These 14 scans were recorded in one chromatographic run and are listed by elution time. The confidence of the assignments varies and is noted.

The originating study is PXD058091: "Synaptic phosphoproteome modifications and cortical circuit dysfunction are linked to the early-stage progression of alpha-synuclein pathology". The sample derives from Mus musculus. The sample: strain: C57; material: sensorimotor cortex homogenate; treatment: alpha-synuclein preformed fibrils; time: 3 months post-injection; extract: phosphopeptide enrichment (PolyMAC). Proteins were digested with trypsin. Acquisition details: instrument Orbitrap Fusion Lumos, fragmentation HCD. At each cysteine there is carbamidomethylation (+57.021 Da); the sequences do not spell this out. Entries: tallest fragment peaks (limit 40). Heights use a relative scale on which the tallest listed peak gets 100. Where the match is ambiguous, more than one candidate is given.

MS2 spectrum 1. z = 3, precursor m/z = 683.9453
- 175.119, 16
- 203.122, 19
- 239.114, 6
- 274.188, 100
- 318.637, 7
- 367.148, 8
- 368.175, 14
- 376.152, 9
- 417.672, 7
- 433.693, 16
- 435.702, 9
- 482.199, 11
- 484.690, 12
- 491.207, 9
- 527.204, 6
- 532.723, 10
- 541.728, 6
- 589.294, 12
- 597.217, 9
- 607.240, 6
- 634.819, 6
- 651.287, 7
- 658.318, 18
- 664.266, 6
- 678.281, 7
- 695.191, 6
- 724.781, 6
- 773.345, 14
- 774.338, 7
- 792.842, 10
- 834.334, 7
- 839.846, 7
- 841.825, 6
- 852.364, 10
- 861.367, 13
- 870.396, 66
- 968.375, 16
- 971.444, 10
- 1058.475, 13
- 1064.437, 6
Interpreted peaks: 175.12 -> y1 | 203.12 -> a2 | 239.11 -> int. HT | 274.19 -> y2 | 368.18 -> b3 | 435.70 -> y8-H3PO4²⁺ | 482.20 -> b8-H2O²⁺ | 484.69 -> y8²⁺ | 491.21 -> b8²⁺ | 527.20 -> int. HTQC | 532.72 -> b9-H2O²⁺ | 541.73 -> b9²⁺ | 589.29 -> y5 | 607.24 -> y15³⁺ | 651.29 -> precursor-H3PO4³⁺ | 658.32 -> y6-H3PO4 | 695.19 -> int. PDS[Phospho]AED | 773.35 -> y7-H3PO4 | 792.84 -> y14-H3PO4²⁺ | 841.83 -> y14²⁺ | 861.37 -> y15-H3PO4²⁺ | 870.40 -> y8-H3PO4 | 968.38 -> y8 | 971.44 -> y9-H3PO4 | 1058.48 -> y10-H3PO4 | 1064.44 -> b9-H2O
Likeliest peptide: VMHTQCHSTPDS[Phospho]AEDVR (almost certain)
Chemical formula: C78H125N26O33PS2
From protein: Alpha-2-HS-glycoprotein (Ahsg, P29699)
Organism: Mus musculus

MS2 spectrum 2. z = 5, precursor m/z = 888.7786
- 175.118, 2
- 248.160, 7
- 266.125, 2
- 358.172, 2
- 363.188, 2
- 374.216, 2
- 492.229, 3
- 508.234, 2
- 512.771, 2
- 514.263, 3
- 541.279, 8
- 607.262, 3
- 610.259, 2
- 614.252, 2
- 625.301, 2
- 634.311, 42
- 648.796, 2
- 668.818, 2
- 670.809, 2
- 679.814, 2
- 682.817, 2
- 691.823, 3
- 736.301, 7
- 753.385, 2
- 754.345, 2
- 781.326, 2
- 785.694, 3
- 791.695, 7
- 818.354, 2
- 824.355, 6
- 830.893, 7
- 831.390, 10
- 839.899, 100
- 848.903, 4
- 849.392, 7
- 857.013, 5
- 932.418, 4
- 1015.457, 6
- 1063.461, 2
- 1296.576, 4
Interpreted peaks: 266.13 -> b2 | 610.26 -> b5 | 648.80 -> y11²⁺ | 781.33 -> b7 | 1296.58 -> y11
Likeliest peptide: HQSEQGNQGQESDSEAEGEDKAAGS[Phospho]KEHIPHTEQQDQEGK (less likely) / HQSEQGNQGQES[Phospho]DSEAEGEDKAAGSKEHIPHTEQQDQEGK (less likely) / HQSEQGNQGQESDS[Phospho]EAEGEDKAAGSKEHIPHTEQQDQEGK (less likely)
The peaks do not settle the modification site.

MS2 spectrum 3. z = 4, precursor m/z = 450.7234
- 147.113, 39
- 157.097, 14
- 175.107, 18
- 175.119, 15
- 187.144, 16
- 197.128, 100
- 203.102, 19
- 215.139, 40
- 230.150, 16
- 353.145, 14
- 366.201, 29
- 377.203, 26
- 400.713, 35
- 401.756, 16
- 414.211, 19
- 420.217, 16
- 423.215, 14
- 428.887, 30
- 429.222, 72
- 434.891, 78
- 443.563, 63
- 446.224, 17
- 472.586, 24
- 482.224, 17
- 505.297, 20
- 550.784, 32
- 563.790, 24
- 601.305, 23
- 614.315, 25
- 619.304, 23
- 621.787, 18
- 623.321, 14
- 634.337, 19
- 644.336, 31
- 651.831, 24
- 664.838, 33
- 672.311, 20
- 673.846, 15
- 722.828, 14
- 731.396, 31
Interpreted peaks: 147.11 -> y1 | 215.14 -> a2 | 366.20 -> y6²⁺ | 377.20 -> y3 | 400.71 -> y7-H3PO4²⁺ | 446.22 -> precursor-H2O⁴⁺ | 482.22 -> y12³⁺ | 505.30 -> y4 | 621.79 -> y10²⁺ | 623.32 -> y11-H3PO4²⁺ | 634.34 -> y5 | 672.31 -> y11²⁺ | 673.85 -> y12-H3PO4²⁺ | 722.83 -> y12²⁺ | 731.40 -> y6
Likeliest peptide: ELITTKDTS[Phospho]PEKTEK (highly likely)
Chemical formula: C73H127N18O32P
From protein: Microtubule-associated protein 2 (Map2, P20357)
Organism: Mus musculus

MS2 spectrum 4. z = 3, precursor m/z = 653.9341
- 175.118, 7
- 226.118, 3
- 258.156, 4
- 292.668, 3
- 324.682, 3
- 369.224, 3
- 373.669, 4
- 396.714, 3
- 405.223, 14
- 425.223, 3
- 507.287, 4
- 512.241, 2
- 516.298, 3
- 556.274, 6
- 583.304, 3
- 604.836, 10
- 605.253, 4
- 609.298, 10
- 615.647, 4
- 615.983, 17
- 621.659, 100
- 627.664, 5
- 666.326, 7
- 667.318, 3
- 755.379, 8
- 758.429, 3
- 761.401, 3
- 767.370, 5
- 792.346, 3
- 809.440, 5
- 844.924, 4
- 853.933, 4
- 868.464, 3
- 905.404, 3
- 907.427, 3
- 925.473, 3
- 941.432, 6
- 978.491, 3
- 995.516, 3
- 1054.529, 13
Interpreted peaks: 175.12 -> y1 | 425.22 -> b4-H3PO4 | 512.24 -> y4 | 609.30 -> y5 | 666.33 -> y6 | 767.37 -> y7 | 792.35 -> b7-H3PO4 | 941.43 -> y9
Likeliest peptide: RAS[Phospho]QSS[Phospho]LESSTGPSYSR (less likely) / RAS[Phospho]QS[Phospho]SLESSTGPSYSR (less likely) / RASQS[Phospho]S[Phospho]LESSTGPSYSR (less likely)
The peaks do not settle the modification site.
From protein: Regulating synaptic membrane exocytosis protein 2 (Rims2, Q9EQZ7)
Organism: Mus musculus

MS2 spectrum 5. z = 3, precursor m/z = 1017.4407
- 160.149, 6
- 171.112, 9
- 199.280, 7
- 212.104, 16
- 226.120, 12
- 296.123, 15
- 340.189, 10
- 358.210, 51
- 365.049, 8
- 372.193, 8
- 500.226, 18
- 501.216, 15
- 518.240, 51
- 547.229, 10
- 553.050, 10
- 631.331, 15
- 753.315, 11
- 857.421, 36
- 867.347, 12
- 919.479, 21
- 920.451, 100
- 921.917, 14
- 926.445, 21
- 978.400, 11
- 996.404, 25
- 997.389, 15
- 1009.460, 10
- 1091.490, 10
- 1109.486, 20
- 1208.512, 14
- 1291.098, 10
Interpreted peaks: 171.11 -> a2 | 212.10 -> int. NP | 296.12 -> b3-H2O | 340.19 -> int. PEI | 358.21 -> y3 | 500.23 -> y4-H2O | 501.22 -> y4-NH3 | 518.24 -> y4 | 547.23 -> b6-H2O | 631.33 -> y5 | 857.42 -> y7 | 921.92 -> b18²⁺ | 926.45 -> y8-H3PO4 | 978.40 -> b10-H2O | 996.40 -> b10 | 1091.49 -> b11-H2O | 1109.49 -> b11 | 1208.51 -> y10
Likeliest peptide: TPDGGHSSQEIKSETSSNPSS[Phospho]PEICPNK (highly likely)
Chemical formula: C120H193N36O53PS
From protein: Rap1 GTPase-activating protein 2 (Rap1gap2, Q5SVL6)
Organism: Mus musculus

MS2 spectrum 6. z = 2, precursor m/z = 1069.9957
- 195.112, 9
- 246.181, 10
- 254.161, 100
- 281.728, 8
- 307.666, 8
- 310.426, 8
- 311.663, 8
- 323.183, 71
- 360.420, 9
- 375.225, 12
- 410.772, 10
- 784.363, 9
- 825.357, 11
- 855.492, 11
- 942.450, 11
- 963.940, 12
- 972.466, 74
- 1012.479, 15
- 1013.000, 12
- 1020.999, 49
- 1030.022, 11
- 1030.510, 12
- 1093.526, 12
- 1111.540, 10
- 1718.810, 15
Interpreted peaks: 246.18 -> y2 | 254.16 -> b2 | 323.18 -> b3-H3PO4 | 375.23 -> y3 | 784.36 -> b15-H3PO4²⁺ | 1021.00 -> precursor-H3PO4²⁺ | 1718.81 -> y16
Likeliest peptide: RPS[Phospho]PGEVSKGDTMENVEVK (highly likely)
Chemical formula: C85H144N25O35PS
From protein: Neurabin-1 (Ppp1r9a, H3BJD6)
Organism: Mus musculus

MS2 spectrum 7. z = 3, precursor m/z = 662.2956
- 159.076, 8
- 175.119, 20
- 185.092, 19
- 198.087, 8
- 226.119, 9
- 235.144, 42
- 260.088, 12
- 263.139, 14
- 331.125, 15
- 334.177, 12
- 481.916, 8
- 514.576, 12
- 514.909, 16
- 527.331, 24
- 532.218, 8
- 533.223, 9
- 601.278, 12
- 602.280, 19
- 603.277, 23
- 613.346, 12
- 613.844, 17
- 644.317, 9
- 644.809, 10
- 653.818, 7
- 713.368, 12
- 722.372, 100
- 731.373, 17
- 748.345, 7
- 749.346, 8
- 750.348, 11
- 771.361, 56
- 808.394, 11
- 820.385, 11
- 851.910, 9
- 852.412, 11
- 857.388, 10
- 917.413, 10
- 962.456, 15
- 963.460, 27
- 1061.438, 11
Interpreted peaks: 175.12 -> y1 | 185.09 -> b2 | 260.09 -> int. SGD | 331.13 -> int. ASGD | 527.33 -> y5 | 722.37 -> y14-H3PO4²⁺ | 771.36 -> y14²⁺ | 808.39 -> y16-H3PO4²⁺ | 851.91 -> y17-H3PO4²⁺ | 852.41 -> y17-H3PO4²⁺ isotope | 857.39 -> y16²⁺
Likeliest peptide: [Acetyl]-AASGDPGSAESYRS[Phospho]PLAAR (more likely than not) / [Acetyl]-AASGDPGS[Phospho]AESYRSPLAAR (less likely) / [Acetyl]-AASGDPGSAES[Phospho]YRSPLAAR (less likely)
The peaks do not settle the modification site.
From protein: Adenylosuccinate lyase (Adsl, P54822)
Organism: Mus musculus

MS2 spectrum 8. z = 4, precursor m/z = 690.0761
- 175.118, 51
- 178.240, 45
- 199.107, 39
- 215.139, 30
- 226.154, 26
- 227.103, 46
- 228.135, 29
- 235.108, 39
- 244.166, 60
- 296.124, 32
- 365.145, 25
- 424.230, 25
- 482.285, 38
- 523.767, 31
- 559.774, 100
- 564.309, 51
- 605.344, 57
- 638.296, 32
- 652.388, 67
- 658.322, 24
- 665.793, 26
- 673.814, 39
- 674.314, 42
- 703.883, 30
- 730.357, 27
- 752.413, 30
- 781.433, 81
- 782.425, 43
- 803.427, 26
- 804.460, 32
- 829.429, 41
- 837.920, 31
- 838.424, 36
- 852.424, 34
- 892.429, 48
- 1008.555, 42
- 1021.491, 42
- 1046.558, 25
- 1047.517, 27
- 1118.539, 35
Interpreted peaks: 175.12 -> y1 | 482.29 -> y4 | 652.39 -> y6 | 781.43 -> y7 | 803.43 -> y14²⁺ | 1008.56 -> y9
Likeliest peptide: ETTSDPSRT[Phospho]PEEEPLNLEGLVAHR (less likely) / ET[Phospho]TSDPSRTPEEEPLNLEGLVAHR (less likely) / ETTS[Phospho]DPSRTPEEEPLNLEGLVAHR (less likely) / ETTSDPS[Phospho]RTPEEEPLNLEGLVAHR (less likely)
The peaks do not settle the modification site.

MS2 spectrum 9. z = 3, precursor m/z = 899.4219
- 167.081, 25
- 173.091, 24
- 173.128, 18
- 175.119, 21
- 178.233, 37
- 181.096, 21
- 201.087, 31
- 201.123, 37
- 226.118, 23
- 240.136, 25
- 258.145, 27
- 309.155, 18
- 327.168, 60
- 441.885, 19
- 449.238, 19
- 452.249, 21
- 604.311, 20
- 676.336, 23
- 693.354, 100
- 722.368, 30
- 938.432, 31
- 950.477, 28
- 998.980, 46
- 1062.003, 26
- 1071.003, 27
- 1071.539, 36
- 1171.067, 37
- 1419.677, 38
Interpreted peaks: 173.13 -> int. IS-CO | 201.12 -> int. IS | 240.14 -> b3-H2O | 258.15 -> b3 | 327.17 -> b4-H2O | 449.24 -> y4 | 604.31 -> y10²⁺ | 676.34 -> y6-NH3 | 693.35 -> y6 | 950.48 -> y8 | 998.98 -> y17-H3PO4²⁺ | 1071.00 -> y19-H3PO4²⁺ | 1171.07 -> y21-H3PO4²⁺ | 1419.68 -> y12
Likeliest peptide: SGISLGSPFHLT[Phospho]PDQEEKPFTSNK (more likely than not) / SGISLGS[Phospho]PFHLTPDQEEKPFTSNK (less likely)
The peaks do not settle the modification site.
From protein: Adenomatous polyposis coli protein (Apc, Q61315)
Organism: Mus musculus

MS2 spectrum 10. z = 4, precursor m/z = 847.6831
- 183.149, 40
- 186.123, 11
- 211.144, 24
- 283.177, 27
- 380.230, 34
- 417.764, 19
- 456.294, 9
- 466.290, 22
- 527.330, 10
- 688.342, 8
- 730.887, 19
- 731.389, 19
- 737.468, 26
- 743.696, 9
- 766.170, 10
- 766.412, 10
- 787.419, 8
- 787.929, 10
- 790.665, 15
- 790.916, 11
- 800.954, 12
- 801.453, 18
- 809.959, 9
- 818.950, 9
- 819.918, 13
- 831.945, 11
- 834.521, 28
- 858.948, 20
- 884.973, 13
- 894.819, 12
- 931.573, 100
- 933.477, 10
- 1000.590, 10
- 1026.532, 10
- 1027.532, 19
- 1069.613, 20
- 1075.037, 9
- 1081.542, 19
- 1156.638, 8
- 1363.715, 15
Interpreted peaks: 183.15 -> a2 | 186.12 -> int. GK | 211.14 -> b2 | 283.18 -> int. PGK | 380.23 -> int. PPGK | 417.76 -> y8²⁺ | 456.29 -> y4 | 466.29 -> y9²⁺ | 527.33 -> y5 | 737.47 -> y7 | 809.96 -> y16-H3PO4²⁺ | 834.52 -> y8 | 858.95 -> y16²⁺ | 931.57 -> y9 | 933.48 -> b18²⁺ | 1000.59 -> y10-H3PO4 | 1081.54 -> y10-NH3
Likeliest peptide: LPPGKPGVGDVSRPFS[Phospho]PPIHSSS[Phospho]PPPIAPLAR (more likely than not) / LPPGKPGVGDVS[Phospho]RPFSPPIHSSS[Phospho]PPPIAPLAR (less likely) / LPPGKPGVGDVSRPFS[Phospho]PPIHS[Phospho]SSPPPIAPLAR (less likely)
The peaks do not settle the modification site.
From protein: SH3-containing GRB2-like protein 3-interacting protein 1 (Sgip1, Q8VD37)
Organism: Mus musculus

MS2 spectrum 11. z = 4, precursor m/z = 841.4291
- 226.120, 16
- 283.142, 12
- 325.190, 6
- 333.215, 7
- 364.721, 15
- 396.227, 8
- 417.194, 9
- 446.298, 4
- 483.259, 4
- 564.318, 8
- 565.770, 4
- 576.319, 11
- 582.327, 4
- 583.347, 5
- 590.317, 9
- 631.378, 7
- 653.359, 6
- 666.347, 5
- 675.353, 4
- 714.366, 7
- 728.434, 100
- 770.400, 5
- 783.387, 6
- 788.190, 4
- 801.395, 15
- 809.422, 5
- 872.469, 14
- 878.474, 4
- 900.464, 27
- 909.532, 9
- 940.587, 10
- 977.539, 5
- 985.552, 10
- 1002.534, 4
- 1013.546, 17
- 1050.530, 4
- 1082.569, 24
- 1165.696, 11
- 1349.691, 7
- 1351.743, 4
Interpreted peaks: 226.12 -> int. PQ | 283.14 -> int. PGQ | 325.19 -> int. PQV | 333.22 -> y3 | 364.72 -> y7²⁺ | 396.23 -> int. APQV | 417.19 -> b3 | 446.30 -> y4 | 483.26 -> int. PGQLS | 582.33 -> int. PGALKD | 583.35 -> y11²⁺ | 590.32 -> b11-H3PO4²⁺ | 631.38 -> y6 | 714.37 -> b6 | 728.43 -> y7 | 783.39 -> b7-H2O | 801.40 -> b7 | 872.47 -> a8 | 900.46 -> b8 | 909.53 -> y18²⁺ | 940.59 -> y9 | 985.55 -> a9 | 1013.55 -> b9 | 1050.53 -> b20-H3PO4²⁺ | 1082.57 -> b10-H3PO4 | 1165.70 -> y11
Likeliest peptide: MERPSISVIS[Phospho]PTS[Phospho]PGALKDAPQVLPGQLSVK (highly likely) / MERPSISVIS[Phospho]PT[Phospho]SPGALKDAPQVLPGQLSVK (less likely)
The peaks do not settle the modification site.
Chemical formula: C141H242N38O50P2S
From protein: Regulating synaptic membrane exocytosis protein 1 (Rims1, Q99NE5)
Organism: Mus musculus

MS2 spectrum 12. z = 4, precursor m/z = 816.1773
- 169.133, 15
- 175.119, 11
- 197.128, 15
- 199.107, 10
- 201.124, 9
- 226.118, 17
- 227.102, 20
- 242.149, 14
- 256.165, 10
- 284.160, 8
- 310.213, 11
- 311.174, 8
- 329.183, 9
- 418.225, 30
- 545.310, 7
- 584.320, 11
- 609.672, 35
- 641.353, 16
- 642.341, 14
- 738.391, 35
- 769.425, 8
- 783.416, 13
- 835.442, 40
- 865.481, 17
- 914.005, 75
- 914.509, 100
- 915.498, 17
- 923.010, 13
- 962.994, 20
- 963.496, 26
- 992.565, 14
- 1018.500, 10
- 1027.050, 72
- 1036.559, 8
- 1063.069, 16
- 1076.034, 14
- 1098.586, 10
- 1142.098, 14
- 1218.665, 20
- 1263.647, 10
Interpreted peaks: 169.13 -> int. PV-CO | 175.12 -> y1 | 197.13 -> int. PV | 199.11 -> int. PE-CO | 201.12 -> int. LS | 227.10 -> int. PE | 242.15 -> b3 | 284.16 -> int. SPV | 310.21 -> int. PVL | 311.17 -> b4-H2O | 329.18 -> b4 | 418.23 -> y9²⁺ | 584.32 -> y6 | 642.34 -> y19³⁺ | 738.39 -> y8 | 769.43 -> b8 | 835.44 -> y9 | 865.48 -> y18-H3PO4²⁺ | 914.01 -> y19-H3PO4²⁺ | 914.51 -> y19-H3PO4²⁺ isotope | 962.99 -> y19²⁺ | 963.50 -> y19²⁺ isotope | 1018.50 -> y20-H2O²⁺ | 1027.05 -> y21-H3PO4²⁺ | 1076.03 -> y21²⁺ | 1263.65 -> y26-H3PO4²⁺
Likeliest peptide: GALSPVLMLSAAPEPPPRPPPALS[Phospho]PPGPGSAPR (highly likely)
Chemical formula: C144H234N39O43PS
From protein: Tetratricopeptide repeat protein 9B (Ttc9b, Q9D6E4)
Organism: Mus musculus

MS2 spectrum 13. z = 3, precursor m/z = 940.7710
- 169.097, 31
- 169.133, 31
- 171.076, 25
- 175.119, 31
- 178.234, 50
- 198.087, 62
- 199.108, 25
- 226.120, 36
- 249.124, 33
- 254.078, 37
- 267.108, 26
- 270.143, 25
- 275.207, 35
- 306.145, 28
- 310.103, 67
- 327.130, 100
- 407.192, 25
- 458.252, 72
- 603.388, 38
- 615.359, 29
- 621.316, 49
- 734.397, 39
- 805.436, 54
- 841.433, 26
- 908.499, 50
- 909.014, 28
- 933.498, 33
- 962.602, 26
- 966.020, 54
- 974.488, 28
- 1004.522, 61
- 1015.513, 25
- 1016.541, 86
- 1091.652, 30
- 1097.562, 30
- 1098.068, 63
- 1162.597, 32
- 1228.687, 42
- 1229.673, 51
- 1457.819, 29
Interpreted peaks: 275.21 -> y2 | 603.39 -> y5 | 805.44 -> y14-NH3²⁺ | 962.60 -> y8 | 1091.65 -> y9 | 1097.56 -> y19²⁺ | 1098.07 -> y19²⁺ isotope | 1228.69 -> y10
Likeliest peptide: DSS[Phospho]QEYTDSTGIDLHEFLVNTLKK (about even) / DS[Phospho]SQEYTDSTGIDLHEFLVNTLKK (less likely)
The peaks do not settle the modification site.

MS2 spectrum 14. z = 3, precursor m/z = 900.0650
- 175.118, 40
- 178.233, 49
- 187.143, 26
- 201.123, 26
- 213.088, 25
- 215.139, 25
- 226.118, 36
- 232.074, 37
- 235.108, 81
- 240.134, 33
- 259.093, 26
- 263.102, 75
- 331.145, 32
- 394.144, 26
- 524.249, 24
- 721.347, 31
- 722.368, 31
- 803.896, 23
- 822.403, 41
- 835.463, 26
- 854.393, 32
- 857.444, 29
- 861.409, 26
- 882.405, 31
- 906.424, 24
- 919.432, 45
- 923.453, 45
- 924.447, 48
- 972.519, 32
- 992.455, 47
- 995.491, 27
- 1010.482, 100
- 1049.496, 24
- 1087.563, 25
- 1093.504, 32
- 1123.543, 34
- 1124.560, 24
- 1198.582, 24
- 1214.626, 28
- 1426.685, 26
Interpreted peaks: 235.11 -> a2 | 263.10 -> b2 | 394.14 -> b3 | 721.35 -> y6 | 822.40 -> y7 | 906.42 -> y8-NH3 | 923.45 -> y8 | 1010.48 -> y9 | 1093.50 -> y19-H2O²⁺
Likeliest peptide: DFMTT[Phospho]PPCITTETISTTMENSLK (about even) / DFMTTPPCITTET[Phospho]ISTTMENSLK (less likely) / DFMTTPPCITT[Phospho]ETISTTMENSLK (less likely) / DFMTTPPCIT[Phospho]TETISTTMENSLK (less likely)
The peaks do not settle the modification site.